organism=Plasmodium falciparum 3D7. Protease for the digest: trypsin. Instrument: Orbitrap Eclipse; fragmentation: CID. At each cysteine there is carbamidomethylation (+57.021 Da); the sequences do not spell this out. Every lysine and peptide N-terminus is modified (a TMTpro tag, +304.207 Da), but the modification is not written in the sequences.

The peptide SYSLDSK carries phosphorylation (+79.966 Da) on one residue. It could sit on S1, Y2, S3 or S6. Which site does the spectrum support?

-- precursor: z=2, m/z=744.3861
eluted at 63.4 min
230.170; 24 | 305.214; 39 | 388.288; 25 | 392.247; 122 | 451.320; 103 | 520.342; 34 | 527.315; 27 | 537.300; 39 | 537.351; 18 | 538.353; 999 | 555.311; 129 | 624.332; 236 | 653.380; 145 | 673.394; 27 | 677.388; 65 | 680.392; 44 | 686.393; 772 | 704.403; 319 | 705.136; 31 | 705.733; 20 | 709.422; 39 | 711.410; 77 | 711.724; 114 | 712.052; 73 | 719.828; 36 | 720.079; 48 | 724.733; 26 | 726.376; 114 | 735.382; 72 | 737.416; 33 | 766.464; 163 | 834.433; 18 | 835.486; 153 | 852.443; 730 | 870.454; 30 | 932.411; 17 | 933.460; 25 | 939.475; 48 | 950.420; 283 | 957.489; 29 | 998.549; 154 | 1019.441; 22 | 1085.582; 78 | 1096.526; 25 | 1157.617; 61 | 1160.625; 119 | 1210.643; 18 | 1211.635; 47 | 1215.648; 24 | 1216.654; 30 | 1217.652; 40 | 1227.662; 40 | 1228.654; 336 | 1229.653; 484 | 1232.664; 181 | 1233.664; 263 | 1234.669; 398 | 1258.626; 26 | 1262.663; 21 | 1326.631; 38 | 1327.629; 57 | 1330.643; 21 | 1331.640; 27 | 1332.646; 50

The modification sits at S3, so the peptide is SYS[+79.9663]LDSK. The signal assigned to b2 at 555.311 and y5 at 933.460 is compatible with S3 and not with Y2. With the modification on S3 there is a fit to b1 at 392.247, b2 at 555.311 and y6 at 1096.526; with it on S1 there is not. Placement on S3 fits y2 at 538.353, y4 at 766.464 and b5 at 950.420; placement on S6 does not.

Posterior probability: 99%
Peak identities:
451.320 → y1
538.353 → y2
653.380 → y3
766.464 → y4
933.460 → y5
1096.526 → y6
392.247 → b1
555.311 → b2
950.420 → b5
520.342 → y2-H2O
835.486 → y5-H3PO4
998.549 → y6-H3PO4
537.300 → b2-H2O
624.332 → b3-H3PO4
737.416 → b4-H3PO4
852.443 → b5-H3PO4
932.411 → b5-H2O
939.475 → b6-H3PO4
1019.441 → b6-H2O
527.315 → a2
735.382 → precursor-H2O^2
305.214 → intact tag